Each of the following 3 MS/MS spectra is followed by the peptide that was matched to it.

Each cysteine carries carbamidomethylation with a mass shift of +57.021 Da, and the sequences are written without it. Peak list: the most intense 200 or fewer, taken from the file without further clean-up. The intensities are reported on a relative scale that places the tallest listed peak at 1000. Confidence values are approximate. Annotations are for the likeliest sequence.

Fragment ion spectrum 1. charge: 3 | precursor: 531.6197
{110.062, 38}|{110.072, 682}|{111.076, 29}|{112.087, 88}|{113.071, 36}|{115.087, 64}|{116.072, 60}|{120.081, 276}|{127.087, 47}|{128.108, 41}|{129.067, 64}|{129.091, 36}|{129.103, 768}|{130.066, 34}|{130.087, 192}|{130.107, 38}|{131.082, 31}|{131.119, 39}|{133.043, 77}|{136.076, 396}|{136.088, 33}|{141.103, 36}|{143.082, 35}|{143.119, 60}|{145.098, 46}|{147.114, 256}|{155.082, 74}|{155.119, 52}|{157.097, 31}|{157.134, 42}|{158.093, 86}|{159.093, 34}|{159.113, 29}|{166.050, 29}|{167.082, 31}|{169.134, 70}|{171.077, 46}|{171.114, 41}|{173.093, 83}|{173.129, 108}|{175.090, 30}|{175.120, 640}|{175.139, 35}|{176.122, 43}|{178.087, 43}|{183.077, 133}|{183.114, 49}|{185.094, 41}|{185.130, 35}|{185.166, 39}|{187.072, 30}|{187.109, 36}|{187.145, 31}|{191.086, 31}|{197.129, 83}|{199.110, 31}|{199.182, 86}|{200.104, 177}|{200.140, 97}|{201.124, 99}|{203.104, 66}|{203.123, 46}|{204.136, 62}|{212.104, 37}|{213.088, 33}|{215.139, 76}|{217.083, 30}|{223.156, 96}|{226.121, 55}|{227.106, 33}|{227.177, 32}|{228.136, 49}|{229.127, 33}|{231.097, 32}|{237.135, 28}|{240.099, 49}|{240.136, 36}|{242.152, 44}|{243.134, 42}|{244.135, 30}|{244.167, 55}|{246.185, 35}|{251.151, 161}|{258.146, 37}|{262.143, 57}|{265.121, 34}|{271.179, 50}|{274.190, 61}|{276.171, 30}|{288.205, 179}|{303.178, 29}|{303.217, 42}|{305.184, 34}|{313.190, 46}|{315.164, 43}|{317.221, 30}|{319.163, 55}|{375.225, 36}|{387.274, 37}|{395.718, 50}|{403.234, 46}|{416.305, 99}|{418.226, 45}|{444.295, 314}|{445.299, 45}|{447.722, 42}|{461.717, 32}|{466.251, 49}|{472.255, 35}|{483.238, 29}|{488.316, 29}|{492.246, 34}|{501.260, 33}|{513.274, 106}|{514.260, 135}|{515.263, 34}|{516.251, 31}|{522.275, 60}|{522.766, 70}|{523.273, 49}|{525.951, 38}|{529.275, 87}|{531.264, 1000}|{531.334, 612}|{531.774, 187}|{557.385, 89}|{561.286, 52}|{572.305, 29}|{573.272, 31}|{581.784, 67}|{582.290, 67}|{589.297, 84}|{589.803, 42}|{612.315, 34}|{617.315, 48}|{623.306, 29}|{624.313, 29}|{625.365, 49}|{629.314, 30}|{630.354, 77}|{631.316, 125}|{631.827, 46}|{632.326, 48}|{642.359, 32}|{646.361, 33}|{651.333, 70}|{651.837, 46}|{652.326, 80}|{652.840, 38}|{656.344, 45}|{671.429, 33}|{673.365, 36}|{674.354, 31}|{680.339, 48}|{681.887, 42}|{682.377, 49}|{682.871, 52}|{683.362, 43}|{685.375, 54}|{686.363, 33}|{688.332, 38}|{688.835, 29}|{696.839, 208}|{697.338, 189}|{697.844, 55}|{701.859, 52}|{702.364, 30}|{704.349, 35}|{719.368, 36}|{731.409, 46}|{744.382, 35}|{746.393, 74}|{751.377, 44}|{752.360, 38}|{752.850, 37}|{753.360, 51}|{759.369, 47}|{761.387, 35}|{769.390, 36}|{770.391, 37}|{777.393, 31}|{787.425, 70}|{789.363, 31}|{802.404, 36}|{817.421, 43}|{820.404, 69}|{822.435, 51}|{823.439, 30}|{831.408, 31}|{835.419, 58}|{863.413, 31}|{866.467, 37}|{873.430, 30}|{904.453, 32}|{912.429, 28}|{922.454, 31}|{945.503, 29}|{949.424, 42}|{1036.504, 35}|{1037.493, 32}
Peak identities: 175.120: y1, 288.205: y2, 387.274: y3, 444.295: y4, 557.385: y5, 671.429: y6, 681.887: y11++, 231.097: b2, 759.369: b6, 461.717: b7++, 158.093: y1-NH3, 271.179: y2-NH3, 673.365: y11-NH3++, 213.088: b2-H2O, 612.315: b5-H2O, 203.104: a2, 525.951: parent-NH3+++, 529.275: internal EDRK, 112.087: immonium R-NH3, 136.076: immonium Y, 176.122: y1 iso1, 445.299: y4 iso1
Proposed peptide: TEDRKEYNIGVLR (0.99)
Modified residues: none; Precursor mass error: +3.4 ppm; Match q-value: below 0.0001; Residues whose order the peaks leave open: T1-E2, D3-E6

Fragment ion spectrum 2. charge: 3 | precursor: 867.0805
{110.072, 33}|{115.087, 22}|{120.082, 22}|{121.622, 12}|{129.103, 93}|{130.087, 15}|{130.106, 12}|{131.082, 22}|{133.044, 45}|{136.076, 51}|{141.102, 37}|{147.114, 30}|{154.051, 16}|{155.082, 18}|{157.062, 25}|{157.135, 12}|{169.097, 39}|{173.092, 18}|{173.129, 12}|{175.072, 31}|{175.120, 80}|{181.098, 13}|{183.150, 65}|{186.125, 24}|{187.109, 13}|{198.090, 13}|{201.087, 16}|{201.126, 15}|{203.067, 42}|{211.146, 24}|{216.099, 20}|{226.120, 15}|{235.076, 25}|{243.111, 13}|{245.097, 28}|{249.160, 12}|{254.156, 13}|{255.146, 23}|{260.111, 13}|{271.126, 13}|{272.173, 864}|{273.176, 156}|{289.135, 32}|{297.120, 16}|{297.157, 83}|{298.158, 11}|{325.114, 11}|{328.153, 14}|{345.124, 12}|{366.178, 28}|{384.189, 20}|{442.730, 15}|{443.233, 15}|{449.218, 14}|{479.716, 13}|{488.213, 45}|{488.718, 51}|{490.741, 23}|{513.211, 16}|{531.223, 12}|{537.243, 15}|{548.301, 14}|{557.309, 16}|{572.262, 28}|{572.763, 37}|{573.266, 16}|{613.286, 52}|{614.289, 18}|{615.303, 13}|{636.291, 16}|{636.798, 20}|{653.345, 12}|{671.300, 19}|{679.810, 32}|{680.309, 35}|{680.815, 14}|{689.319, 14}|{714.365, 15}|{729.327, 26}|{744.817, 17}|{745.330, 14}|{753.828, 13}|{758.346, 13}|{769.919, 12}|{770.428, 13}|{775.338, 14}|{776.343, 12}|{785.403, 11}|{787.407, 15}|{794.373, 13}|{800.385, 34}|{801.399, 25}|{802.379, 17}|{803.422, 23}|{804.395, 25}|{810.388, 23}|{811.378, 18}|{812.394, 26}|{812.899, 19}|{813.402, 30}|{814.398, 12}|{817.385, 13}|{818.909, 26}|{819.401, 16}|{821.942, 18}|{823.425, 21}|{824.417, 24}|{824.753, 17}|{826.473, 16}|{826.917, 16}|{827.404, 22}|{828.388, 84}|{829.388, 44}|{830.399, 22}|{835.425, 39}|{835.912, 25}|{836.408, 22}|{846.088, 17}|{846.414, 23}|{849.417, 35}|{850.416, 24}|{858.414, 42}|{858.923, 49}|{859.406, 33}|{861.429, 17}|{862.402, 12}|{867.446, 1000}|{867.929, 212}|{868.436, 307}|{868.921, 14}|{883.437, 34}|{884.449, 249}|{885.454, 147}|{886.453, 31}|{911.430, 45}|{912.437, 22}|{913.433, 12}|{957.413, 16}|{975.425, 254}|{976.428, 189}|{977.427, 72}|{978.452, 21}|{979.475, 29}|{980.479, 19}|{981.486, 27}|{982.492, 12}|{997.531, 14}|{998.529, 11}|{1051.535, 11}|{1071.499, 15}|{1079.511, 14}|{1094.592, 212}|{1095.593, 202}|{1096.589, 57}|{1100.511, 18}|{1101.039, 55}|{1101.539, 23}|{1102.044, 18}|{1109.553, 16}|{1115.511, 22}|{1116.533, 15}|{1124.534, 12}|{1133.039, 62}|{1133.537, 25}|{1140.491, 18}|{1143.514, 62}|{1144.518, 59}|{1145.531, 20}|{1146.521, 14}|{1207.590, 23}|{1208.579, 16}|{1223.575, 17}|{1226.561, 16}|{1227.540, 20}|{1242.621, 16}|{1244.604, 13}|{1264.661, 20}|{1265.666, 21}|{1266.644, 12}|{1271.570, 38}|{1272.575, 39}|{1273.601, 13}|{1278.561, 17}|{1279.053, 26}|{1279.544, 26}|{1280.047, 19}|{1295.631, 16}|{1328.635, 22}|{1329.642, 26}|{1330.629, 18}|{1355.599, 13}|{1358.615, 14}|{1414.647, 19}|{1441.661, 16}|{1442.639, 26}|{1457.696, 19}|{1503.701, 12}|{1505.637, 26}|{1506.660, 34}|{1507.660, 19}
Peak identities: 175.120: y1, 272.173: y2, 557.309: y5, 787.407: y7, 884.449: y8, 442.730: y8++, 997.531: y9, 1094.592: y10, 800.385: y21+++, 201.087: b2, 729.327: b6, 828.388: b7, 975.425: b8, 488.213: b8++, 1143.514: b10, 572.262: b10++, 1271.570: b11, 636.291: b11++, 1358.615: b12, 679.810: b12++, 1505.637: b13, 255.146: y2-NH3, 1264.661: y12-CH4SO, 804.395: y15-NH3++, 810.388: b7-H2O, 911.430: b8-CH4SO, 957.413: b8-H2O, 1079.511: b10-CH4SO, 671.300: b12-NH3++, 744.817: b13-NH3++, 173.092: a2, 141.102: internal PA-CO, 169.097: internal PA, 183.150: internal PL-CO, 198.090: internal QS-H2O, 211.146: internal PL, 216.099: internal QS, 235.076: internal SM(+15.99), 245.097: internal M(+15.99)P, 297.157: internal PAQ, 328.153: internal PTE, 384.189: internal PAQS, 531.223: internal PAQSM(+15.99), 613.286: internal PTELGD, 273.176: y2 iso1, 298.158: internal PAQ iso1, 443.233: y8++ iso1, 488.718: b8++ iso1, 572.763: b10++ iso1, 573.266: b10++ iso2, 614.289: internal PTELGD iso1, 636.798: b11++ iso1, 680.309: b12++ iso1, 680.815: b12++ iso2, 829.388: b7 iso1, 830.399: b7 iso2, 885.454: y8 iso1, 886.453: y8 iso2, 912.437: b8-CH4SO iso1, 913.433: b8-CH4SO iso2, 976.428: b8 iso1, 977.427: b8 iso2, 998.529: y9 iso1, 1095.593: y10 iso1, 1096.589: y10 iso2, 1144.518: b10 iso1, 1145.531: b10 iso2, 1265.666: y12-CH4SO iso1, 1272.575: b11 iso1
Proposed peptide: AEQDREVM(+15.99)PAQSM(+15.99)PLPTELGDPR (0.99)
Modified residues: oxidation on M8 and oxidation on M13; Precursor mass error: +5.5 ppm; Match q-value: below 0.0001; From protein: Protein AHNAK2 (AHNAK2, Q8IVF2); Residues whose order the peaks leave open: A1-E2, Q3-E6, P9-A10, T17-E18, L19-D21

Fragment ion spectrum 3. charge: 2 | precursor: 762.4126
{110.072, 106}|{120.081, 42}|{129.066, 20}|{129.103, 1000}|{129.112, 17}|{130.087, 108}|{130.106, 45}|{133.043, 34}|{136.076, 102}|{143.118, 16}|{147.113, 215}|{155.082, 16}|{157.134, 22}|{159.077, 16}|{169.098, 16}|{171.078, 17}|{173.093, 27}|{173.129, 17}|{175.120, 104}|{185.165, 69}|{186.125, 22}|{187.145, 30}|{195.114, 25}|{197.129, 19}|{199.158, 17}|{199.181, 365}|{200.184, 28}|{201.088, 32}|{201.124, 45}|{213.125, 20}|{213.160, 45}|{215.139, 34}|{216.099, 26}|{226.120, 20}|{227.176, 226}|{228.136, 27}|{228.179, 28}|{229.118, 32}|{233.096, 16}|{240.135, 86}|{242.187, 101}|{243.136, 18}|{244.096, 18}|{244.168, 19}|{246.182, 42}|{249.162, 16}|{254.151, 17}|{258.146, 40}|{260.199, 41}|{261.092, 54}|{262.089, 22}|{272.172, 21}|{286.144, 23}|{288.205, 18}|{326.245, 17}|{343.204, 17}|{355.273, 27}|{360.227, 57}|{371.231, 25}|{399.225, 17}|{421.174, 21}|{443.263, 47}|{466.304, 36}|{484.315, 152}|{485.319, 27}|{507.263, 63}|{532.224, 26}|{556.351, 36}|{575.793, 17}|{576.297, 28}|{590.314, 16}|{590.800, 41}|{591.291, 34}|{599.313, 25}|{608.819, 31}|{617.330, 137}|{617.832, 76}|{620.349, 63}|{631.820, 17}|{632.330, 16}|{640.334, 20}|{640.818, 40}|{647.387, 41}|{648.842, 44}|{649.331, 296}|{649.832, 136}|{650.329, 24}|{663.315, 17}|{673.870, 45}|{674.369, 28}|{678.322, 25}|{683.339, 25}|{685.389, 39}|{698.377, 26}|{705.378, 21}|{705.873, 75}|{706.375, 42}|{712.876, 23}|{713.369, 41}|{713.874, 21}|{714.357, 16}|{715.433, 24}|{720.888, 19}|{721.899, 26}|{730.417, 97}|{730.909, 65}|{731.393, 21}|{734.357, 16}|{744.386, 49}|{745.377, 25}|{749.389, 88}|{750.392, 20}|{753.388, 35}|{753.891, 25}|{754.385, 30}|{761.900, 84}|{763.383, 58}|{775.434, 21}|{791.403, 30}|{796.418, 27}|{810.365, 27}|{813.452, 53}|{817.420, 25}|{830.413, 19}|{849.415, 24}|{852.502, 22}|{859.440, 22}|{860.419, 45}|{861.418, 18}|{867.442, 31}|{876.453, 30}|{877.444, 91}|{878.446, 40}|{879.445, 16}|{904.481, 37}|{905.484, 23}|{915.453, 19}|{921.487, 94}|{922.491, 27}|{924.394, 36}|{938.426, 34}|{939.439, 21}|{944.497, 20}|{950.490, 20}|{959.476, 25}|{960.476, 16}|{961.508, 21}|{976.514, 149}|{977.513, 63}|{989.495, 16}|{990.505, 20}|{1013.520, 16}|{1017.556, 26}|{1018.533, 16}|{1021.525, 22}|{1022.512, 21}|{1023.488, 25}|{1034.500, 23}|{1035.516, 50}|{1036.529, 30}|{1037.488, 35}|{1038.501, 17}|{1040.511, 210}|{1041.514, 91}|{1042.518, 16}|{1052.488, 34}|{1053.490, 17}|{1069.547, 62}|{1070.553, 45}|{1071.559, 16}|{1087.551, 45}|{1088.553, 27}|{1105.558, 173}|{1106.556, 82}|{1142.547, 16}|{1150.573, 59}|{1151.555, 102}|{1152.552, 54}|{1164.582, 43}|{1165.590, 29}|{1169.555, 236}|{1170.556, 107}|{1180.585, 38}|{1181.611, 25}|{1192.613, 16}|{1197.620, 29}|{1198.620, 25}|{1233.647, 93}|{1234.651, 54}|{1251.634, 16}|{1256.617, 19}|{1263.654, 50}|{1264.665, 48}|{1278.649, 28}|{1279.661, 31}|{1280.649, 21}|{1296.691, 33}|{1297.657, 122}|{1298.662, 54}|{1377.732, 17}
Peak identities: 147.113: y1, 246.182: y2, 360.227: y3, 507.263: y4, 620.349: y5, 749.389: y6, 877.444: y7, 1040.511: y8, 1169.555: y9, 1297.657: y10, 649.331: y10++, 705.873: y11++, 227.176: b2, 355.273: b3, 484.315: b4, 647.387: b5, 775.434: b6, 904.481: b7, 1017.556: b8, 1278.649: b10, 1377.732: b11, 129.103: y1-H2O, 130.087: y1-NH3, 343.204: y3-NH3, 443.263: y4-CH4SO, 556.351: y5-CH4SO, 685.389: y6-CH4SO, 813.452: y7-CH4SO, 859.440: y7-H2O, 860.419: y7-NH3, 976.514: y8-CH4SO, 1022.512: y8-H2O, 1023.488: y8-NH3, 1105.558: y9-CH4SO, 1151.555: y9-H2O, 1233.647: y10-CH4SO, 1279.661: y10-H2O, 617.330: y10-CH4SO++, 640.334: y10-H2O++, 640.818: y10-NH3++, 673.870: y11-CH4SO++, 466.304: b4-H2O, 199.181: a2, 730.417: parent-CH4SO++, 215.139: internal EL-CO, 240.135: internal KE-H2O, 242.187: internal LK, 243.136: internal EL, 258.146: internal KE, 262.089: internal M(+15.99)N, 371.231: internal LKE, 421.174: internal EYQ, 136.076: immonium Y, 130.106: y1-H2O iso1, 200.184: a2 iso1, 228.179: b2 iso1, 485.319: b4 iso1, 617.832: y10-CH4SO++ iso1, 649.832: y10++ iso1, 650.329: y10++ iso2, 674.369: y11-CH4SO++ iso1, 706.375: y11++ iso1, 750.392: y6 iso1, 861.418: y7-NH3 iso1, 878.446: y7 iso1, 879.445: y7 iso2, 905.484: b7 iso1, 977.513: y8-CH4SO iso1, 1041.514: y8 iso1, 1042.518: y8 iso2, 1106.556: y9-CH4SO iso1, 1152.552: y9-H2O iso1, 1170.556: y9 iso1, 1234.651: y10-CH4SO iso1, 1298.662: y10 iso1
Proposed peptide: LLKEYQELM(+15.99)NVK (0.99)
Modified residues: oxidation on M9; Precursor mass error: +2.7 ppm; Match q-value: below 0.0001; Residues whose order the peaks leave open: none

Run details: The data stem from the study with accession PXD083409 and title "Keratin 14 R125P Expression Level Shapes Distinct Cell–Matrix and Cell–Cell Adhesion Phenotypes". The sample material stems from Homo sapiens. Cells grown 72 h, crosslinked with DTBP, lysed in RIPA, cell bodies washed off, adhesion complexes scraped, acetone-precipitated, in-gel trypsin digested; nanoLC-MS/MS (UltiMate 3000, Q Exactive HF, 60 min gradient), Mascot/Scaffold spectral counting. Recorded for this sample: material: integrin adhesion complexes from keratinocytes; time: 72 h culture; extract: DTBP-crosslinked integrin adhesion complex isolation, in-gel trypsin digestion. Proteolysis was carried out with trypsin. The measurements were made on Q Exactive HF.